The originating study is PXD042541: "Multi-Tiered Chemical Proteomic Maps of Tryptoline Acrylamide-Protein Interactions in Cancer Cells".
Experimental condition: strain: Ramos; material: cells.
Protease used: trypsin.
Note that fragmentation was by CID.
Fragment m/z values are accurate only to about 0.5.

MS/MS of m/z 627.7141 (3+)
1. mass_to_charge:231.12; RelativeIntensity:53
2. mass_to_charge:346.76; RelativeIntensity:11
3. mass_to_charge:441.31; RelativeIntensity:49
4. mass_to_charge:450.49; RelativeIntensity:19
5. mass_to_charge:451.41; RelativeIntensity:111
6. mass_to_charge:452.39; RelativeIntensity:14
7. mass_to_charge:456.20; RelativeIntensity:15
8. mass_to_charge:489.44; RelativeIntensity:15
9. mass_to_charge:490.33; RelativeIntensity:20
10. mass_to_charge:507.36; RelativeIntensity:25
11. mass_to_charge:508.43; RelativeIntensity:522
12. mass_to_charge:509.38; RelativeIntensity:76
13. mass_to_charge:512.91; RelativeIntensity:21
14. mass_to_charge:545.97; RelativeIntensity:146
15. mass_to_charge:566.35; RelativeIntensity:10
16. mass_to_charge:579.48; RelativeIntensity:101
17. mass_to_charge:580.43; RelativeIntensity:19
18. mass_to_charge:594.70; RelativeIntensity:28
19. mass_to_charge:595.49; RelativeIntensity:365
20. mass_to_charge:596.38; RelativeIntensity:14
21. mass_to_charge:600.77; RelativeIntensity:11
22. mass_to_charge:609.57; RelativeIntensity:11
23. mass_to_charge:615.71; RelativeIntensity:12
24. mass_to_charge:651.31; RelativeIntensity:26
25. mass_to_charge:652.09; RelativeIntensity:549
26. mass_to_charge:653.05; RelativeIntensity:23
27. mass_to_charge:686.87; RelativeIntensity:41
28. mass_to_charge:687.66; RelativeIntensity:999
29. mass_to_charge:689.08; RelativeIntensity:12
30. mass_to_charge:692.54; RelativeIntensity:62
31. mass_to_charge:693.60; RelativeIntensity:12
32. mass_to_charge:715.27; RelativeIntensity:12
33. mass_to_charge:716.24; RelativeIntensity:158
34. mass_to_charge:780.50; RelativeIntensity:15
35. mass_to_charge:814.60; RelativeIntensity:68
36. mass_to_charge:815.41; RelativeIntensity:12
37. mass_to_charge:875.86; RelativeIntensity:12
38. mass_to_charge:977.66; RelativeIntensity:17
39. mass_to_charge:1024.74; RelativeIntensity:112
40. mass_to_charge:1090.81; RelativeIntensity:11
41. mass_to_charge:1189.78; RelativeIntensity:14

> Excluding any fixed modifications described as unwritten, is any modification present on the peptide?
Yes. On the peptide: a TMTpro tag on the N-terminus and a TMTpro tag on K12.

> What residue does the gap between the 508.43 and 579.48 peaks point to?
The observed gap, 71.05, agrees with the residue mass of alanine (A), 71.04.

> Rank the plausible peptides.
#1 [+304.2071]-SLEDLDLVIAGK[+304.2071] 0.99

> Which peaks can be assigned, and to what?
y1+: 451.41
y1+ iso1: 452.39
y2-H2O+: 490.33
y2+: 508.43
y2+ iso1: 509.38
b7++: 545.97
y3+: 579.48
y3+ iso1: 580.43
b8++: 595.49
b9++: 652.09
b10++: 687.66
y4+: 692.54
y4+ iso1: 693.60
b11++: 716.24
b8+: 1189.78

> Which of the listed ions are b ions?
b7, b8, b9, b10 and b11.

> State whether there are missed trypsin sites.
No missed cleavages.

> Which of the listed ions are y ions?
y1, y2, y3 and y4.